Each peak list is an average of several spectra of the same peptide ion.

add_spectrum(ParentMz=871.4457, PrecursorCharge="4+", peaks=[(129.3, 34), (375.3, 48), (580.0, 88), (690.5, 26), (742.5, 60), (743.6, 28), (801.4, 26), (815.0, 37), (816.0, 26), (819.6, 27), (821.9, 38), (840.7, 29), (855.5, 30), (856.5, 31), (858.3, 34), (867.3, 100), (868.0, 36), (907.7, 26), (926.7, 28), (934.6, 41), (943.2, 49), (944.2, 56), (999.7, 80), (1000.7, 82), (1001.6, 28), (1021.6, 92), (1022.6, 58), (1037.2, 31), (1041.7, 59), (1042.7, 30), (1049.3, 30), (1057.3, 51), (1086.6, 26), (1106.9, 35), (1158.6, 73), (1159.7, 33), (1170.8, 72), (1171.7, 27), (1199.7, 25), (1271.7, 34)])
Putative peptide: TRIEGANIADTGLTDKDDLIVIHSDESLDLSR 0.99
Mods: none
Elemental formula: C146H244N42O56
Calculated monoisotopic mass: 3481.7536 Da
Ions assigned:
375.3	y3
580.0	y10(2+)
690.5	y6
742.5	b7
743.6	b7 13C
801.4	y7-H2O
815.0	y22(3+)
819.6	y7
821.9	b23(3+)
855.5	b8
856.5	y15(2+)
867.3	precursor-H2O(4+)
926.7	b9
934.6	y8
944.2	b18(2+)
1000.7	b19(2+)
1021.6	y9
1022.6	y9 13C
1037.2	b29(3+)
1041.7	b10
1042.7	b10 13C
1057.3	b20(2+)
1106.9	b21(2+)
1158.6	y10
1159.7	y10 13C
1199.7	b12
1271.7	y11

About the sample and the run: Derived from Zea mays. The fragments were produced by HCD. Low-resolution MS/MS; allow 0.5 m/z on fragment masses.